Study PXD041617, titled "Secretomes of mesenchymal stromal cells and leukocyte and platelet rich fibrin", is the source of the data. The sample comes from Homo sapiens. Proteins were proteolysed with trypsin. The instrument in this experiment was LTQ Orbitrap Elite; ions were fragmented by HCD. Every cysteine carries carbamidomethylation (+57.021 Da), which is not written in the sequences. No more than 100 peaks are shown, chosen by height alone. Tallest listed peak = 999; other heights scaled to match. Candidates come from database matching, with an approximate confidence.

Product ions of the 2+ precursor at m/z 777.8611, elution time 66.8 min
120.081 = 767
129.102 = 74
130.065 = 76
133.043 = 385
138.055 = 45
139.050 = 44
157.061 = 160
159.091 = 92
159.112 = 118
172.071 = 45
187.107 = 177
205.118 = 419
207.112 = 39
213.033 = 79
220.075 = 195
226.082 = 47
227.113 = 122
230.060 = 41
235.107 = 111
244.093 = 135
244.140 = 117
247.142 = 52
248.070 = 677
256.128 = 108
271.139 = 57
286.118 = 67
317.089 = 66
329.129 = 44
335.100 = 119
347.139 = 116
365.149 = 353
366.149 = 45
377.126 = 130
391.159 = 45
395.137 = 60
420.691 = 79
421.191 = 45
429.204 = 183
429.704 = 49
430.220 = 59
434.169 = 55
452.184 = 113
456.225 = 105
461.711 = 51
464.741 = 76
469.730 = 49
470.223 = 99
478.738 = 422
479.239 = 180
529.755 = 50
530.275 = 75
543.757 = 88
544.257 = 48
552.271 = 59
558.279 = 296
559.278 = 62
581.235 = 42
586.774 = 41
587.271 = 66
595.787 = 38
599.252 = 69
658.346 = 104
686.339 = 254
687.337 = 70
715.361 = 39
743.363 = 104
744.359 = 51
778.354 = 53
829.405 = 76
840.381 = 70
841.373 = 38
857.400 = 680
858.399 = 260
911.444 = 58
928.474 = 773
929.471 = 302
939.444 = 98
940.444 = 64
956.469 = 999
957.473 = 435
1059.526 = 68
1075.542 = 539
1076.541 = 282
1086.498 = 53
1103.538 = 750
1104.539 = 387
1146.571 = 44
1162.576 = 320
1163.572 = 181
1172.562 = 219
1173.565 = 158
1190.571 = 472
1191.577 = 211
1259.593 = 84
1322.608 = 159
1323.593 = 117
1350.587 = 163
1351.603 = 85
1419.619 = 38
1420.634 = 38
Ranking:
1. SRWQQGNVFSCSV	near certain, 99%
Modifications: only the fixed ones | Monoisotopic mass: 1553.7045 Da | Precursor mass error: +2.0 ppm | Matched intensity: 86% | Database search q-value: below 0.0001 | Neutral mass: 1553.708 Da
Fragment matches: 120.081 = F immonium, 133.043 = C(cam) immonium, 159.091 = W immonium, 172.071 = int(GN), 187.107 = y2-H2O, 205.118 = y2, 207.112 = int(FS-CO), 220.075 = int(SC-CO), 227.113 = b2-NH3, 230.060 = int(SC-H2O), 235.107 = int(FS), 244.140 = b2, 247.142 = int(VF), 248.070 = int(SC), 271.139 = int(GNV), 317.089 = int(SCS-H2O), 335.100 = int(SCS), 347.139 = y3-H2O, 365.149 = y3, 366.149 = y3 isotope, 377.126 = int(FSC-H2O), 395.137 = int(FSC), 420.691 = b7-NH3++, 421.191 = b7-NH3++ isotope, 429.204 = b7++, 429.704 = b7++ isotope, 430.220 = b3, 434.169 = y4-H2O, 452.184 = y4, 469.730 = b8-H2O++, 470.223 = b8-NH3++, 478.738 = b8++, 479.239 = b8++ isotope, 543.757 = b9-NH3++, 544.257 = b9-NH3++ isotope, 552.271 = b9++, 558.279 = b4, 559.278 = b4 isotope, 581.235 = y5-H2O, 587.271 = b10-NH3++, 595.787 = b10++, 599.252 = y5, 658.346 = a5, 686.339 = b5, 687.337 = b5 isotope, 715.361 = a6, 743.363 = b6, 744.359 = b6 isotope, 829.405 = a7, 840.381 = b7-NH3, 857.400 = b7, 858.399 = b7 isotope, 928.474 = a8, 929.471 = a8 isotope, 939.444 = b8-NH3, 940.444 = b8-NH3 isotope, 956.469 = b8, 957.473 = b8 isotope, 1075.542 = a9, 1076.541 = a9 isotope, 1103.538 = b9, 1104.539 = b9 isotope, 1162.576 = a10, 1163.572 = a10 isotope, 1172.562 = b10-H2O, 1173.565 = b10-H2O isotope, 1190.571 = b10, 1191.577 = b10 isotope, 1419.619 = b12-H2O, 1420.634 = b12-H2O isotope